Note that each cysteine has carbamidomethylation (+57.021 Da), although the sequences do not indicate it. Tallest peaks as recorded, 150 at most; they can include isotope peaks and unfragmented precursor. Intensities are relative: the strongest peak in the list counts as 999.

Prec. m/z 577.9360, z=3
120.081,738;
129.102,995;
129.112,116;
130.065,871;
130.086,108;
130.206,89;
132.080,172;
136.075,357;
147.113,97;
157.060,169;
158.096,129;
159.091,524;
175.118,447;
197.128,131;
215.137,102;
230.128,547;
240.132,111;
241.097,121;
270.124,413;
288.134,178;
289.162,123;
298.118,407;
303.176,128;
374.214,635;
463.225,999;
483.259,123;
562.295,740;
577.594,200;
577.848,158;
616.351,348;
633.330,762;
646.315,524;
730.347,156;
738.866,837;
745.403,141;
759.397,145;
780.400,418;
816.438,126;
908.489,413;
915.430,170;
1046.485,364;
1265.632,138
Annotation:
175.118 y1 +R
303.176 y2 +Q
374.214 y3 +A
616.351 y4 +K(gg)
745.403 y5 +E
816.438 y6 +A
1046.485 y8 +DD
298.118 b2-H2O
288.134 a2
129.112 immonium R
159.091 immonium W
Candidate peptides:
- EWQELDDAEK(gg)AQR 0.99
Precursor mass error: +0.1 ppm | Explained intensity: 24% | Bond coverage: 7 of 12 | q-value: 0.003 | From protein: 26S proteasome non-ATPase regulatory subunit 2 (Psmd2, Q8VDM4) | Observed mass: 1730.786 Da

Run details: The material is from Mus musculus. Recorded for this sample: material: macrophages; treatment: vehicle (PBS); extract: K-ε-GG ubiquitin remnant peptide enrichment. Proteins were proteolysed with trypsin. Fragmentation was carried out by HCD, with Q Exactive as the instrument.